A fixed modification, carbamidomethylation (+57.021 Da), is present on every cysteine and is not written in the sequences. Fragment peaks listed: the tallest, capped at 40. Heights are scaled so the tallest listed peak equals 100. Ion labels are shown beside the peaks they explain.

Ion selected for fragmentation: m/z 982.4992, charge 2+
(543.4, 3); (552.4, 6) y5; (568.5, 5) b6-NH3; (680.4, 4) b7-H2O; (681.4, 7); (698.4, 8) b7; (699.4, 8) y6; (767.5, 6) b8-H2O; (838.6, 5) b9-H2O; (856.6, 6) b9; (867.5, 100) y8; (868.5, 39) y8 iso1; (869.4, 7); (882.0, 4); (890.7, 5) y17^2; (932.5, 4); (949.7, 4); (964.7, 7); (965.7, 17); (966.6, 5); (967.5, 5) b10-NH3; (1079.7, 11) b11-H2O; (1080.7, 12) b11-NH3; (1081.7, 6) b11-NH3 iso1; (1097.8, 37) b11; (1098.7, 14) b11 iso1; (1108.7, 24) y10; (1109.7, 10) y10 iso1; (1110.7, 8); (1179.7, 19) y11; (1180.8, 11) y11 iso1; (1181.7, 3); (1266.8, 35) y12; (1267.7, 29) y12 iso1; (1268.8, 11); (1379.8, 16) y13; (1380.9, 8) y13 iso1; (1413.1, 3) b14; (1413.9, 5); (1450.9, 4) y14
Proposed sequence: LASQNALSAQLPAFCSSAK
P(correct): 99%
Modified residues: only the fixed ones
Chemical formula: C84H138N24O28S
Theoretical neutral mass: 1962.9833 Da
Precursor error: +0.3 ppm
Share of listed intensity explained: 84%
Backbone bonds with an ion: 9 of 18

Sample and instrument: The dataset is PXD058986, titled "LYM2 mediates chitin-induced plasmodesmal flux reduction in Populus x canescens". The specimen is from Populus tremula x Populus alba. Conditions of this sample: strain: INRA 717-1B4; material: leaf; extract: chitin bead affinity pull-down, SDS-PAGE gel slice in-gel tryptic digest. The enzyme used for digestion was trypsin. The spectra were recorded on LTQ Orbitrap Velos. MS2 resolution: low (0.5 m/z tolerance).